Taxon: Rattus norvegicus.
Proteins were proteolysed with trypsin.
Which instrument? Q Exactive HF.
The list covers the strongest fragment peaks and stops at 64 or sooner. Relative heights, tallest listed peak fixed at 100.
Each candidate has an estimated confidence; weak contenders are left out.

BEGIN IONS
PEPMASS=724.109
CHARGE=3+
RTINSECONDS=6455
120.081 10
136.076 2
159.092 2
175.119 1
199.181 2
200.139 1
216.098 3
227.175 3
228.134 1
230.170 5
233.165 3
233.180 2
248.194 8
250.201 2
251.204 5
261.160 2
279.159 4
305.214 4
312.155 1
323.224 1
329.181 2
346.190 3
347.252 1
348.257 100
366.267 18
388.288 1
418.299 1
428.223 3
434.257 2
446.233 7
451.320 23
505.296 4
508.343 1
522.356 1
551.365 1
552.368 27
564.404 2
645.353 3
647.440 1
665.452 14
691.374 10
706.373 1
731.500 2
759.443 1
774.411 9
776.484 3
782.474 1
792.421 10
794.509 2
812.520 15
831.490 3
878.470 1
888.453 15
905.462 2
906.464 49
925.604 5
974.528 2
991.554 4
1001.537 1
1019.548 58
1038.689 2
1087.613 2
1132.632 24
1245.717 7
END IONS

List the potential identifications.
[TMTpro]-EAWTNLLLLFLTK[TMTpro] (prob. 99%)

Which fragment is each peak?
b6 = 1019.548; b5 = 906.464; y2 = 552.368; b7 = 1132.632; y1 = 451.320; y4 = 812.520; b5-H2O = 888.453; y3 = 665.452; b4 = 792.421; imm(F) = 120.081; b3 = 691.374; b4-H2O = 774.411; b8 = 1245.717; y5 = 925.604; a6 = 991.554; tag ion = 305.214; b2 = 505.296; int TN = 216.098; int LL = 227.175; int LF-CO = 233.165; imm(W) = 159.092; int TNL = 329.181; y6 = 1038.689; int LL-CO = 199.181; int LF = 261.160; b1 = 434.257; y4-H2O = 794.509; y3-H2O = 647.440; a5 = 878.470; b6-H2O = 1001.537; int NL = 228.134; int NL-CO = 200.139

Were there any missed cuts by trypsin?
No missed sites.

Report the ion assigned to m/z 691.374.
For m/z 691.374, the assignment is b3: the first 3 residues (EAW), charge 1+.

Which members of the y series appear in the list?
y1, y2, y3, y4, y5 and y6.